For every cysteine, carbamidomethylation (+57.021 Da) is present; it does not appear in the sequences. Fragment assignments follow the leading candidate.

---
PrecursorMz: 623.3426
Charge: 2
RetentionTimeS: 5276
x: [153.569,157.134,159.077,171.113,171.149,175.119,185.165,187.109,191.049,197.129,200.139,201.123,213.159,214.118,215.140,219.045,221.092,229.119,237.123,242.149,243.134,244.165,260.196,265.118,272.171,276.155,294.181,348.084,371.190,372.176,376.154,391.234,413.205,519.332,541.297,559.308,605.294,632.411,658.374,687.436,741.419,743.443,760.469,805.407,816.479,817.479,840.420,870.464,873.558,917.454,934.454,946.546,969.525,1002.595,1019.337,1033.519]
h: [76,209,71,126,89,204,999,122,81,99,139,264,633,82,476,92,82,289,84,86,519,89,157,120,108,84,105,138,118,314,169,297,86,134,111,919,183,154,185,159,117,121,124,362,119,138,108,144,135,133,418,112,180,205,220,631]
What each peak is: 276.16 -> y(2), 559.31 -> y(5), 658.37 -> y(6), 805.41 -> y(7), 934.45 -> y(8), 1033.52 -> y(9), 213.16 -> b(2), 541.30 -> y(5)-H2O, 969.53 -> y(9)-CH4SO, 185.17 -> a(2), 376.15 -> VEM[Oxidation] internal, 413.21 -> PSVE internal
Peptide: LVVEM[Oxidation]VPSVEK - secure
Modifications: oxidation on M5
Molecular formula: C55H96N12O18S
Monoisotopic mass: 1244.6686 Da
Mass error: +1.6 ppm
Explained intensity: 41%
Cleavages seen: 6 of 10
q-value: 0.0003
From protein: Glutamate-1-semialdehyde 2,1-aminomutase (hemL, O66998)
Location: 97-107
Another precursor seems to contribute: LEEIQLKPFK (2+), giving 243.13 -> b(2), 294.18 -> y(2), 372.18 -> b(3), 391.23 -> y(3), 632.41 -> y(5), 760.47 -> y(6), 873.56 -> y(7), 1002.60 -> y(8)

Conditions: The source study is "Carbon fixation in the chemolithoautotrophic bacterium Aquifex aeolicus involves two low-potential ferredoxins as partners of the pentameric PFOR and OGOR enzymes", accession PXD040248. Sampled organism(s): Aquifex aeolicus. The sample: strain: VF5; material: cells; medium: SME mineral medium with thiosulfate under H2/CO2; time: late exponential phase; extract: total protein extract (5% SDS), S-Trap digestion. Digestion of the proteins employed trypsin. Spectra were acquired by HCD fragmentation; the instrument was Q Exactive.